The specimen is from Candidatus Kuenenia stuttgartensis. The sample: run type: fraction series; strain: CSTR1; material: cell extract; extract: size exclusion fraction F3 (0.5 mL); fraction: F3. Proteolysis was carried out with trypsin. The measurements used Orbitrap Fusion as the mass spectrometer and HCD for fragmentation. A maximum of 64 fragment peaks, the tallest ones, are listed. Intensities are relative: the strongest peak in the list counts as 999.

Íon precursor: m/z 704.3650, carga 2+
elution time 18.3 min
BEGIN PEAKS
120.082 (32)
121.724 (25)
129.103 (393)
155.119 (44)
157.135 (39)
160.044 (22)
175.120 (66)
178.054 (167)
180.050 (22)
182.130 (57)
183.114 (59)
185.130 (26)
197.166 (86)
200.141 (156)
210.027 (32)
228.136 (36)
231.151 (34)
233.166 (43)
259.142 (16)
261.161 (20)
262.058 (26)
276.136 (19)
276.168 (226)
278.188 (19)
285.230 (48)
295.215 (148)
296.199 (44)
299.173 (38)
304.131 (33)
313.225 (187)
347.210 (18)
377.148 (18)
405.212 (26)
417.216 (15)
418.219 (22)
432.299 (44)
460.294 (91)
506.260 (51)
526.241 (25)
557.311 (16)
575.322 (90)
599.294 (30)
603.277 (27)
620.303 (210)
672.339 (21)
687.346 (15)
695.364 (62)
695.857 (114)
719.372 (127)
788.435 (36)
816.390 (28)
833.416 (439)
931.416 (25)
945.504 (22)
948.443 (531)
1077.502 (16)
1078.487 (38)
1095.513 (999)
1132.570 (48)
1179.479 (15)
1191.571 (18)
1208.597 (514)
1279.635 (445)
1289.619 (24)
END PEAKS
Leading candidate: KAIFDNVNTETR (firm)
Modified residues: none | Elemental formula: C60H98N18O21 | Organism: Kuenenia stuttgartiensis | Specificity: one end was not made by the enzyme
Assigned peaks:
| m/z | ion |
|---|---|
| 120.082 | imm F |
| 157.135 | internal AI-28 |
| 175.120 | y1 |
| 182.130 | b2-18 |
| 183.114 | b2-17 |
| 185.130 | internal AI |
| 200.141 | b2 |
| 233.166 | internal IF-28 |
| 259.142 | y2-17 |
| 261.161 | internal IF |
| 276.168 | y2 |
| 285.230 | a3 |
| 295.215 | b3-18 |
| 296.199 | b3-17 |
| 313.225 | b3 |
| 377.148 | internal FDN |
| 405.212 | y3 |
| 417.216 | y7^2+ |
| 432.299 | a4 |
| 460.294 | b4 |
| 506.260 | y4 |
| 557.311 | b5-18 |
| 575.322 | b5 |
| 603.277 | y5-17 |
| 620.303 | y5 |
| 672.339 | b6-17 |
| 695.364 | prec-18^2+ |
| 695.857 | prec-17^2+ |
| 719.372 | y6 |
| 788.435 | b7 |
| 816.390 | y7-17 |
| 833.416 | y7 |
| 931.416 | y8-17 |
| 948.443 | y8 |
| 1077.502 | y9-18 |
| 1078.487 | y9-17 |
| 1095.513 | y9 |
| 1132.570 | b10 |
| 1191.571 | y10-17 |
| 1208.597 | y10 |
| 1279.635 | y11 |